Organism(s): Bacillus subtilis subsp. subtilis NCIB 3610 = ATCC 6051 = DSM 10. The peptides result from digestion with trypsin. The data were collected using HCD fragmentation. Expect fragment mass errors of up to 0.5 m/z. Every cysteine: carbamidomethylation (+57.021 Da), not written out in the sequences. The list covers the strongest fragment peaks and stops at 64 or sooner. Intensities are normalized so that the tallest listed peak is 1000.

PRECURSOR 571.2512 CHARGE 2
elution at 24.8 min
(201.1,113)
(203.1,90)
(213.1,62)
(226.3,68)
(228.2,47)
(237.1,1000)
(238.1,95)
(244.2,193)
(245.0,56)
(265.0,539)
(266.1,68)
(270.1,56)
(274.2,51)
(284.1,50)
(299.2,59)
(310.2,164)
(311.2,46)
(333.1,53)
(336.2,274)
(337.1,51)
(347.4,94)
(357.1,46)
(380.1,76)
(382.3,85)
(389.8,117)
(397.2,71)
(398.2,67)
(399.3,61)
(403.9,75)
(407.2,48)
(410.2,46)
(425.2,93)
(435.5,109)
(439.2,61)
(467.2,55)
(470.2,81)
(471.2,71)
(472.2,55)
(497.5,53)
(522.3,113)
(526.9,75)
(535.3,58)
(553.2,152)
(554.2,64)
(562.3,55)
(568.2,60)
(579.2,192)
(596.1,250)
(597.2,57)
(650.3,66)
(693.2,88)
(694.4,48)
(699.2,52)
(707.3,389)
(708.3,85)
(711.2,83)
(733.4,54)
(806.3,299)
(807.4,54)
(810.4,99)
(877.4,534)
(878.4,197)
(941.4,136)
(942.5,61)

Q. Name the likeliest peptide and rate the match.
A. ASNHGEPIAMD - almost certain

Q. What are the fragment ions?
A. 265.0 y2, 336.2 y3, 410.2 b4, 435.5 y8^2+, 467.2 b5, 562.3 precursor-H2O^2+, 568.2 a6, 579.2 b6-NH3, 596.1 b6, 597.2 b6 13C, 693.2 b7, 694.4 b7 13C, 806.3 b8, 807.4 b8 13C, 877.4 b9, 878.4 b9 13C